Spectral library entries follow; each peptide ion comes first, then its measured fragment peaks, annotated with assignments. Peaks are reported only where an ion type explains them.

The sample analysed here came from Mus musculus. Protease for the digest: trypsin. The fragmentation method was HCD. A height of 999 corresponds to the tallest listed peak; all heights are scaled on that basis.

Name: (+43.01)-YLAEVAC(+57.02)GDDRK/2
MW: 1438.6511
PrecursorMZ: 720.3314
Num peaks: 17
129.10 488 y1-H2O+
130.09 101 y1-NH3+
136.08 927 imm Y
147.11 229 y1+
179.08 652 a1+
207.08 999 b1+
303.21 218 y2+
314.17 93 int(LAE)
320.16 671 b2+
391.20 358 b3+
418.24 207 y3+
520.24 181 b4+
750.32 298 y6+
821.36 603 y7+
920.43 335 y8+
1049.47 324 y9+
1120.51 524 y10+
Estimated probability: 90%